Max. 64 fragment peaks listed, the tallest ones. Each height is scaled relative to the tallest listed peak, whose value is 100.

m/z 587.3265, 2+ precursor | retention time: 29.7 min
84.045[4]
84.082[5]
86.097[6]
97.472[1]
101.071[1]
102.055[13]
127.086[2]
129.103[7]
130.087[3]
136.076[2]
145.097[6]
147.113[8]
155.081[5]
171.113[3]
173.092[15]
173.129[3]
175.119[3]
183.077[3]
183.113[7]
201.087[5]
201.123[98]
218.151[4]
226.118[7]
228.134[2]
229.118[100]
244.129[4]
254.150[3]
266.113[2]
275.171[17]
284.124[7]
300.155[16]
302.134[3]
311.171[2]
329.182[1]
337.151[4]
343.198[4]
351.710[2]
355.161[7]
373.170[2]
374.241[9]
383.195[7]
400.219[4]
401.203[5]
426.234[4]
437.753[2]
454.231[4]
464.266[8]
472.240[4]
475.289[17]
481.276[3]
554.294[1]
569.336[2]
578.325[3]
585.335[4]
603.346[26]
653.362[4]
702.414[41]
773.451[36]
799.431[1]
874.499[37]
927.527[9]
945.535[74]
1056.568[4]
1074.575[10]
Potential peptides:
  VEATAVQTVGAK: secure
Modifications: none | Chemical formula: C50H88N14O18 | Monoisotopic mass: 1172.6401 Da | Matched intensity: 92% | Cleavages seen: 11 of 11 | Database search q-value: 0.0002 | Measured neutral mass: 1172.638 Da
Peaks accounted for:
84.045,imm E-H2O
84.082,imm K-NH3
101.071,imm Q
102.055,imm E
129.103,y1-H2O
130.087,y1-NH3
145.097,int AT-CO
147.113,y1
155.081,int AT-H2O
171.113,int AV
173.092,int AT
183.077,int EA-H2O
201.087,int EA
201.123,a2
218.151,y2
226.118,int ATA-H2O
228.134,int VQ
229.118,b2
244.129,int ATA
275.171,y3
284.124,int EAT-H2O
300.155,b3
302.134,int EAT
311.171,int VQT-H2O
329.182,int VQT
343.198,y7-NH3++
351.710,y7++
373.170,int EATA
374.241,y4
383.195,b4-H2O
400.219,int TAVQ
401.203,b4
437.753,y9++
454.231,b5-H2O
464.266,y10-H2O++
472.240,b5
475.289,y5
578.325,p-H2O++
585.335,y6-H2O
603.346,y6
702.414,y7
773.451,y8
874.499,y9
927.527,y10-H2O
945.535,y10
1056.568,y11-H2O
1074.575,y11

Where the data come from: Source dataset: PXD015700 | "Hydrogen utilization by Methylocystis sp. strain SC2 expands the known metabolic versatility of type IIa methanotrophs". Sample species: Methylocystis hydrogenophila. The protein sample was treated with trypsin for digestion. Acquisition instrument: Q Exactive.